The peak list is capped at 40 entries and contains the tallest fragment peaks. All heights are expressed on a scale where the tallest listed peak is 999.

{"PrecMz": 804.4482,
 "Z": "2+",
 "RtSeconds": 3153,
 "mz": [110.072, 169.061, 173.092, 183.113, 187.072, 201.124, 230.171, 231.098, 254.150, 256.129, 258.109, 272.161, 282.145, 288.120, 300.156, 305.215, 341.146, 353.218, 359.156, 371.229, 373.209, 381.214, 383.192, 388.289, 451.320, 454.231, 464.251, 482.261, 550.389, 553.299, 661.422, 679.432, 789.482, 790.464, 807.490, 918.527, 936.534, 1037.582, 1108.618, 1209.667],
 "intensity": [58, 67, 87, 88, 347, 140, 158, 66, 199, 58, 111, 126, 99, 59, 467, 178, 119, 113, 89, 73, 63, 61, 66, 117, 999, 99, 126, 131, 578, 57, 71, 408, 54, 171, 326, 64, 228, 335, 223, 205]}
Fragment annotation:
451.320  y1 +K[TMTpro]
550.389  y2 +V
679.432  y3 +E
807.490  y4 +Q
936.534  y5 +E
1037.582  y6 +T
1108.618  y7 +A
1209.667  y8 +T
187.072  b2 +EG
300.156  b3 +I
661.422  y3-H2O
789.482  y4-H2O
790.464  y4-NH3
918.527  y5-H2O
169.061  b2-H2O
282.145  b3-H2O
381.214  b4-H2O
482.261  b5-H2O
553.299  b6-H2O
272.161  a3
173.092  int. TA
183.113  int. VT-H2O
201.124  int. VT
231.098  int. TE
258.109  int. EQ
341.146  int. TEQ-H2O
359.156  int. TEQ
371.229  int. GIVT
373.209  int. VTAT
305.215  cleaved tag
Match: EGIVTATEQEVK[TMTpro]
Probability: 0.99
Mods: a TMTpro tag on K12 | Monoisotopic mass: 1606.8739 Da | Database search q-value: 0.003 | Taxon: Homo sapiens | Precursor neutral mass: 1606.882 Da | Residues whose order the peaks leave open: E1-G2

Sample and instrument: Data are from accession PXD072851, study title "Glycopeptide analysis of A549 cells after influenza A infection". Conditions of this sample: organism: Homo sapiens; influenza A virus; strain: A549; material: cells; fraction: F13. The proteins were cleaved with trypsin. Peptide fragmentation: HCD.